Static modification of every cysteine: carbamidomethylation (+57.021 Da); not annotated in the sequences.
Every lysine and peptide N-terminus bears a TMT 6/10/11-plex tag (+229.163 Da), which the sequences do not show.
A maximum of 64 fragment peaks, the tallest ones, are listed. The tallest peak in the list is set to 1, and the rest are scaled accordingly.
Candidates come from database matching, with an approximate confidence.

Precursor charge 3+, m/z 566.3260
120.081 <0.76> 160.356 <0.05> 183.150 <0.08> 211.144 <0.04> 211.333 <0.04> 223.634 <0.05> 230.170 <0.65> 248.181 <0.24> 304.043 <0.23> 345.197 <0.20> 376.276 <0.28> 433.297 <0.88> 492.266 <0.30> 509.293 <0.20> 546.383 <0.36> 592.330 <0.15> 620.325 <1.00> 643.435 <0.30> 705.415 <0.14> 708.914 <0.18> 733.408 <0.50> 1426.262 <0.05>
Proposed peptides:
1) DFQLFSSPLGK | confident, 99%
Theoretical neutral mass: 1695.9602 Da
Error: -2.3 ppm
Explained intensity: 84%
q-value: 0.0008
Source protein: Serotransferrin (Tf, Q921I1)
Position in protein: 300-310
Taxon: Mus musculus
Measured neutral mass: 1695.956 Da
Residues whose order the peaks leave open: F5-S7
Explained peaks:
120.081 <0.76>[imm F] 160.356 <0.05>[?] 183.150 <0.08>[int PL-CO] 211.144 <0.04>[int PL] 211.333 <0.04>[?] 223.634 <0.05>[?] 230.170 <0.65>[whole tag] 248.181 <0.24>[?] 304.043 <0.23>[?] 345.197 <0.20>[b1] 376.276 <0.28>[y1] 433.297 <0.88>[y2] 492.266 <0.30>[b2] 509.293 <0.20>[?] 546.383 <0.36>[y3] 592.330 <0.15>[a3] 620.325 <1.00>[b3] 643.435 <0.30>[y4] 705.415 <0.14>[a4] 708.914 <0.18>[?] 733.408 <0.50>[b4] 1426.262 <0.05>[?]

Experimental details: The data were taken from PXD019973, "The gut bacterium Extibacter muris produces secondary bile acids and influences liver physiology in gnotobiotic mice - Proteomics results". The sample was obtained from Mus musculus. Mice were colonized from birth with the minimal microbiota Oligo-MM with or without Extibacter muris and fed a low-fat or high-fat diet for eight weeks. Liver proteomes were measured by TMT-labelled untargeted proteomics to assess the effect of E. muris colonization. Conditions of this sample: material: liver. The protein sample was treated with trypsin for digestion. What were the spectra measured on? Q Exactive HF.